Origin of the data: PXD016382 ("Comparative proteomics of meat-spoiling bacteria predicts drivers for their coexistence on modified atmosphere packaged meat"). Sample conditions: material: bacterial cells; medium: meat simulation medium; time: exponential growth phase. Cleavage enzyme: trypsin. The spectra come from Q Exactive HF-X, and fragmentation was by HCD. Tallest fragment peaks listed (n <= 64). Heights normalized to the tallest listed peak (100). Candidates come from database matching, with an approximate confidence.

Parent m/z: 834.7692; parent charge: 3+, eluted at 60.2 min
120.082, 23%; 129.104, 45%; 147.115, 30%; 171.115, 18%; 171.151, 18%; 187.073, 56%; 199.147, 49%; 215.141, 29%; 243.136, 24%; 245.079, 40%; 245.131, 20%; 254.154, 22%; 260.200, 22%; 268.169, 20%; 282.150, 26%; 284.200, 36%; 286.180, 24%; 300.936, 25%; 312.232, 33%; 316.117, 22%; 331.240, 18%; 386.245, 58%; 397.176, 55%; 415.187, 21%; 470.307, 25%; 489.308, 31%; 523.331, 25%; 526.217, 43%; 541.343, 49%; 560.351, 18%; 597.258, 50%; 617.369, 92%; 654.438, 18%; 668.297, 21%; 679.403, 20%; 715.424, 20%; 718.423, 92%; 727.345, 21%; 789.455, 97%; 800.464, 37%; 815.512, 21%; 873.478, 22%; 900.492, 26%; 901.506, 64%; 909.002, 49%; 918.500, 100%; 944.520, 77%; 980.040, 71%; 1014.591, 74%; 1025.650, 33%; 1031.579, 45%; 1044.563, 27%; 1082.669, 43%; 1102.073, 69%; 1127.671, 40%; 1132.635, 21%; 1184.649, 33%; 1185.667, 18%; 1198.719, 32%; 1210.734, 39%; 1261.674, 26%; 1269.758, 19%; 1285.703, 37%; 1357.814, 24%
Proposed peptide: EGLDEAAANELKETLEATGASAALK (confidence 75%)
Observed mass: 2501.286 Da
Peak assignments: y1-H2O = 129.104, y1 = 147.115, int(GL) = 171.115, b2 = 187.073, int(TL) = 215.141, int(EL) = 243.136, int(DE) = 245.079, y2 = 260.200, b3-H2O = 282.150, int(DEA) = 316.117, y3 = 331.240, b4-H2O = 397.176, b4 = 415.187, y5 = 489.308, b5-H2O = 526.217, y6 = 560.351, b6-H2O = 597.258, y7 = 617.369, b7-H2O = 668.297, y8 = 718.423, b14-H2O++ = 727.345, y9 = 789.455, y17++ = 873.478, y10-H2O = 900.492, y18++ = 909.002, y10 = 918.500, y19++ = 944.520, y20++ = 980.040, y11 = 1031.579, y21++ = 1044.563, y22++ = 1102.073, y12 = 1132.635, y13 = 1261.674